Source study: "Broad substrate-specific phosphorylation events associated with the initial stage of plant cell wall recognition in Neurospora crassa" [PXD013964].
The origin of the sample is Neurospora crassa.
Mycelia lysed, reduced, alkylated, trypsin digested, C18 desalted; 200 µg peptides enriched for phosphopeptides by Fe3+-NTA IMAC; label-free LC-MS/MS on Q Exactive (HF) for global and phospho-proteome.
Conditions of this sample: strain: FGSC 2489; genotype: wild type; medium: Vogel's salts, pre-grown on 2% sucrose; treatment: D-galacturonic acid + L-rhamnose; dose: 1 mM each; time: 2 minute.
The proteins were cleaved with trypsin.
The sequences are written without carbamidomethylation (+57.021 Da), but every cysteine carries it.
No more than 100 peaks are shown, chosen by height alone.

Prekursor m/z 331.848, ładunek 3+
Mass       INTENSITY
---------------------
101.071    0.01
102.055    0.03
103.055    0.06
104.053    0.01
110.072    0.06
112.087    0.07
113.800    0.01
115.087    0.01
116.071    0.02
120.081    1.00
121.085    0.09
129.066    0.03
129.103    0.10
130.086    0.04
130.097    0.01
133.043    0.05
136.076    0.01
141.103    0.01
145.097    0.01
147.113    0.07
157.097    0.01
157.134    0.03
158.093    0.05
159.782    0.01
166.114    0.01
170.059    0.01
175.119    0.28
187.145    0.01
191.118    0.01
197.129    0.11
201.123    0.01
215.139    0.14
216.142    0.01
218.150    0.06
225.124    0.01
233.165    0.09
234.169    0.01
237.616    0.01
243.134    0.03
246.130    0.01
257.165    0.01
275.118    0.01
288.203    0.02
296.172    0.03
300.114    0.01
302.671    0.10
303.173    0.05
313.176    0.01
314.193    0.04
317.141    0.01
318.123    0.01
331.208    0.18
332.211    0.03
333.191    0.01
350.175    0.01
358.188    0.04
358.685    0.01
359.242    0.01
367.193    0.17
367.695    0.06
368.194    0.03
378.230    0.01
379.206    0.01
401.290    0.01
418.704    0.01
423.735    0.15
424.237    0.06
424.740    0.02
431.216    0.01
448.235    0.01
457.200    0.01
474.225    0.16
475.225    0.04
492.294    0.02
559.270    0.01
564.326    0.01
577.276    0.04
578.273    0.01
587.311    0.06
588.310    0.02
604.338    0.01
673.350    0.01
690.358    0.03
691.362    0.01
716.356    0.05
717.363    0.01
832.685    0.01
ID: FIEICRR (prob. 0.99)
Modifications: only the fixed ones
Cleavages seen: 6 of 6
Protein: Large ribosomal subunit protein eL38 (rpl-38, Q9C2B9)
Protein positions: 11-17
Measured neutral mass: 992.522 Da
Residues whose order the peaks leave open: none
Fragment ions:
120.081 → Imm-F
175.119 → y1
367.193 → y5++
474.225 → y3-NH3
423.735 → y6++
215.139 → int(IE-CO)
302.671 → y4++
233.165 → a2
121.085 → Imm-F 13C
112.087 → Imm-R-NH3
424.237 → y6++ 13C
587.311 → y4-NH3
367.695 → y5++ 13C
158.093 → y1-NH3
716.356 → y5-NH3
133.043 → Imm-C(cam)
303.173 → y4++ 13C
358.188 → y5-H2O++
475.225 → y3-NH3 13C
314.193 → y2-NH3
243.134 → int(IE)
368.194 → y5++ 13C2
102.055 → Imm-E
424.740 → y6++ 13C2
588.310 → y4-NH3 13C
237.616 → y3-NH3++
225.124 → int(IE-H2O)
559.270 → int(EICR)
166.114 → y2++
246.130 → y3++
216.142 → int(IE-CO) 13C
717.363 → y5-NH3 13C
234.169 → a2 13C
604.338 → y4
317.141 → int(CR)